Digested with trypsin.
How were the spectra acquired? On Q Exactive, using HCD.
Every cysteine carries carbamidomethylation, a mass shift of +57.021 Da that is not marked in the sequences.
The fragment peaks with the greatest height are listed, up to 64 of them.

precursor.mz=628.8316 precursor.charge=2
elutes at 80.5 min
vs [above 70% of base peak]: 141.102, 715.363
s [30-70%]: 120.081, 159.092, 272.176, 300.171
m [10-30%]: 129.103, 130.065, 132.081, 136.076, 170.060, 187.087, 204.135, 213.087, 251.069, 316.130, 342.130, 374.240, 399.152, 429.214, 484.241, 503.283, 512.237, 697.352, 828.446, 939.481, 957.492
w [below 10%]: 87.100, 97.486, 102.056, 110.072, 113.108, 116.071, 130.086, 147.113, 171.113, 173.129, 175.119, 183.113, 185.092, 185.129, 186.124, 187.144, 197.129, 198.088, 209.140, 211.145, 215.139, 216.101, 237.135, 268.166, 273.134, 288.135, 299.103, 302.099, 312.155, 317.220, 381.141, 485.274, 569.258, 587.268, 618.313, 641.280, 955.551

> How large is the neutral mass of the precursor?
Applying (m/z − 1.00728) × 2 yields 1255.649 Da.

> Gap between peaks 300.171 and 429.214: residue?
Gap: 129.043 | Match: glutamine (Q) with deamidation | Residue mass: 129.043

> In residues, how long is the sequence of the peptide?
Peptide length = 11 residues.

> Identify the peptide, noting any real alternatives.
IWQ[+0.9840]IPDEGLGK (secure, 99%)

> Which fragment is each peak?
immonium E (102.056); y1-H2O (129.103); y1-NH3 (130.086); y1 (147.113); immonium W (159.092); int(GL) (171.113); int(PD-CO) (185.092); y2-H2O (186.124); y2 (204.135); int(IP) (211.145); int(PD) (213.087); a2 (272.176); int(WQ[+0.9840]-CO) (288.135); b2 (300.171); int(DEG) (302.099); int(WQ[+0.9840]) (316.130); y3 (317.220); int(PDE) (342.130); y4 (374.240); int(PDEG) (399.152); b3 (429.214); y5-H2O (485.274); y5 (503.283); int(PDEGL) (512.237); int(PDEGLG) (569.258); y6 (618.313); y7-H2O (697.352); y7 (715.363); y8 (828.446); y9-H2O (939.481); y9 (957.492)

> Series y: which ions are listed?
y1, y2, y3, y4, y5, y6, y7, y8 and y9.

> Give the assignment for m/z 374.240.
The ion at m/z 374.240 is y4, corresponding to the last 4 residues (GLGK), charge 1+.

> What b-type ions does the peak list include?
b2 and b3.

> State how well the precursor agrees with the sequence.
Computed m/z 628.8297, giving +3.0 ppm error.